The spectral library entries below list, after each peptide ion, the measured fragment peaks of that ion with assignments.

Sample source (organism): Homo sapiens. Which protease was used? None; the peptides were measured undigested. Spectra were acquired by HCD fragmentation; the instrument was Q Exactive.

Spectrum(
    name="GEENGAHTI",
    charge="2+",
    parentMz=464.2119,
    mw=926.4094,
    ms2=[(741.35, 39, "y7"), (724.33, 12, "y7-NH3"), (723.34, 26, "y7-H2O"), (706.32, 4), (705.33, 5), (628.37, 3), (623.28, 2), (612.31, 28, "y6"), (610.26, 9), (595.29, 8, "y6-NH3"), (594.30, 9, "y6-H2O"), (593.24, 3), (592.24, 7), (577.27, 4), (575.22, 6), (509.21, 8), (498.27, 27, "y5"), (492.19, 3), (491.20, 5), (481.21, 7), (480.26, 9, "y5-H2O"), (446.70, 3), (441.25, 5, "y4"), (423.24, 5, "y4-H2O"), (380.17, 6, "int NGAH"), (370.21, 20, "y3"), (367.17, 5, "int GAHT"), (353.17, 3), (352.20, 8, "y3-H2O"), (330.66, 7), (316.11, 7, "b3"), (306.66, 2, "y6^2"), (266.12, 5, "int GAH"), (244.09, 4, "int EN"), (241.08, 6), (239.11, 4, "int HT"), (233.15, 7, "y2"), (226.08, 10, "int EN-H2O"), (213.12, 4), (209.10, 3, "int AH"), (201.09, 9), (187.09, 2), (187.07, 98, "b2"), (173.09, 5), (170.04, 4), (159.08, 100, "a2"), (142.05, 3), (141.07, 47), (132.10, 8, "y1"), (130.05, 3), (129.10, 7), (124.04, 7), (116.07, 12), (110.07, 12, "imm. H"), (104.07, 3), (102.06, 31, "imm. E"), (96.04, 3), (86.10, 19, "imm. L/I"), (84.08, 3), (84.04, 15, "imm. E-H2O"), (74.06, 4, "imm. T"), (72.08, 4), (70.07, 7), (65.56, 3)]
)
P(correct): 0.99

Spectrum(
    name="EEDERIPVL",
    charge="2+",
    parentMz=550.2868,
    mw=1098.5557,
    ms2=[(968.46, 10, "b8"), (950.46, 19, "b8-H2O"), (922.46, 5), (855.46, 14), (841.48, 17, "y7"), (784.35, 7), (772.35, 16, "b6"), (754.34, 51, "b6-H2O"), (744.35, 5, "a6"), (733.41, 4), (726.36, 16), (708.39, 19), (690.39, 5), (659.26, 7, "b5"), (641.25, 21, "b5-H2O"), (567.32, 4), (545.33, 17), (540.28, 20), (470.74, 4), (439.23, 5), (435.20, 5, "b7^2"), (417.23, 13), (399.23, 4), (393.21, 6), (392.14, 8), (385.26, 4), (377.67, 4, "b6-H2O^2"), (363.67, 13), (328.22, 11, "y3"), (316.19, 21), (292.16, 7), (283.14, 7), (245.08, 53), (243.13, 8), (241.08, 8, "b2-H2O"), (231.10, 15, "a2"), (219.13, 8), (217.08, 57), (215.14, 7), (213.09, 5), (203.10, 5), (201.12, 4), (199.07, 9), (197.13, 14), (185.09, 5), (181.06, 10), (169.13, 17), (166.09, 6), (159.09, 19), (147.10, 5), (136.08, 18), (132.10, 50, "y1"), (129.10, 26), (122.08, 6), (120.08, 48), (116.07, 5), (110.07, 10), (104.07, 8), (102.06, 14, "a1"), (101.07, 6), (88.04, 6, "imm. D"), (86.10, 100, "imm. L/I"), (84.08, 9), (84.04, 12, "imm. E-H2O")]
)
P(correct): 0.99

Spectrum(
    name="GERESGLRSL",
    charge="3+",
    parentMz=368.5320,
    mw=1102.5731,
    ms2=[(632.37, 8, "y6"), (616.27, 8, "b6"), (614.36, 4, "y6-H2O"), (598.25, 3, "b6-H2O"), (561.26, 3), (559.25, 3, "b5"), (545.34, 28, "y5"), (523.78, 6, "y9^2"), (514.78, 8, "y9-H2O^2"), (501.29, 3), (498.28, 4), (488.32, 17, "y4"), (487.75, 3), (487.24, 5), (486.75, 3, "b9^2"), (486.27, 4), (478.23, 5, "b9-NH3^2"), (473.76, 4), (472.21, 4, "b4"), (459.26, 21, "y8^2"), (452.67, 8), (450.26, 7, "y8-H2O^2"), (444.21, 3), (443.23, 5, "b8^2"), (438.68, 3), (431.22, 4), (429.72, 9), (422.72, 3), (411.22, 4), (396.13, 11), (387.20, 3), (375.23, 25, "y3"), (351.18, 3), (350.23, 4), (343.17, 7, "b3"), (340.14, 3), (303.18, 3), (292.79, 4), (292.17, 5), (266.13, 5), (257.12, 4), (240.13, 4), (222.61, 4), (201.09, 3), (189.09, 4), (187.07, 4, "b2"), (159.08, 12, "a2"), (147.10, 4), (143.12, 4), (141.07, 10), (136.08, 7), (132.10, 21, "y1"), (129.10, 31), (122.08, 9), (120.08, 10), (118.09, 3), (112.09, 4, "imm. R-NH3"), (110.07, 10), (104.07, 11), (104.05, 7), (102.06, 15, "imm. E"), (86.10, 100, "imm. L/I"), (84.08, 23), (84.04, 13, "imm. E-H2O")]
)
P(correct): 0.99

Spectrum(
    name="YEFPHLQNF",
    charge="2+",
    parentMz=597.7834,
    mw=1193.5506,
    ms2=[(1082.53, 3), (1031.49, 4, "y8"), (1030.47, 4), (967.50, 6), (965.45, 4), (915.44, 4, "b7"), (902.45, 13, "y7"), (885.43, 3, "y7-NH3"), (787.37, 3), (755.38, 11, "y6"), (738.36, 6, "y6-NH3"), (737.37, 4), (658.33, 9, "y5"), (623.33, 3), (591.29, 3), (561.28, 3), (523.75, 4), (476.26, 4, "int PHLQ"), (297.15, 2), (295.17, 3), (293.11, 27, "b2"), (280.13, 4, "y2"), (277.17, 3), (265.12, 37, "a2"), (263.10, 5, "y2-NH3"), (251.15, 3), (235.12, 5), (229.12, 4), (223.12, 7), (221.14, 19), (212.13, 3), (205.11, 7), (203.13, 23), (202.09, 3), (201.12, 3), (187.10, 5), (185.12, 9), (166.09, 9, "y1"), (149.08, 51), (147.10, 100), (138.10, 4), (136.08, 52, "imm. Y"), (133.09, 3), (132.10, 8), (131.07, 49), (129.10, 5), (129.09, 7), (129.05, 4), (122.08, 3), (120.08, 30, "imm. F"), (119.07, 4), (113.06, 10), (110.07, 4, "imm. H"), (104.07, 3), (102.06, 5, "imm. E"), (101.07, 3, "imm. Q"), (101.06, 4), (97.07, 2), (93.06, 3), (89.06, 3), (87.04, 5), (86.10, 34, "imm. L/I"), (84.08, 3), (84.04, 4, "imm. E-H2O")]
)
P(correct): 0.99